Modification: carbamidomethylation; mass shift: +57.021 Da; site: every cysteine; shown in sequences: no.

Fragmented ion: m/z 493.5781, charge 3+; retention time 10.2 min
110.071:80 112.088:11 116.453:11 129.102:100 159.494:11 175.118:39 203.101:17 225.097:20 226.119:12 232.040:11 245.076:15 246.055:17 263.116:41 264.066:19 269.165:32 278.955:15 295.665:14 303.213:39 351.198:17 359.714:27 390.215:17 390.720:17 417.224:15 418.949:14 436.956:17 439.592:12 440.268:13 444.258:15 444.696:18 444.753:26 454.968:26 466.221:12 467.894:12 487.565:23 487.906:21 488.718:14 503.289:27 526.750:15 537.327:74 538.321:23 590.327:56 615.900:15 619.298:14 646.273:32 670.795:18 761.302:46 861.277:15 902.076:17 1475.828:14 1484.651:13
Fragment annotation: 175.118 -> y1 +R, 303.213 -> y2 +K, 503.289 -> y4 +AE, 590.327 -> y5 +S, 295.665 -> y5^2+, 359.714 -> y6^2+ +K, 417.224 -> y7^2+ +D, 646.273 -> b6, 761.302 -> b7 +D, 488.718 -> b9^2+ +KS, 351.198 -> y6-NH3^2+, 487.906 -> p-NH3^3+, 112.088 -> immonium R-NH3
Best candidate: SRDASEDKSAEKR (prob. 99%)
Modifications: none
Precursor error: +0.3 ppm
Backbone bonds with an ion: 6 of 12
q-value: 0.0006
Protein match: Nuclear cap-binding protein subunit 3 (NCBP3, Q53F19)
Protein's organism: Homo sapiens
Observed mass: 1477.712 Da
Residues the ladder does not order: S1-E6, A10-E11

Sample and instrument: Species in the dataset: Homo sapiens and Mus musculus. The protein sample was treated with trypsin for digestion. Tandem mass spectra were obtained on Q Exactive.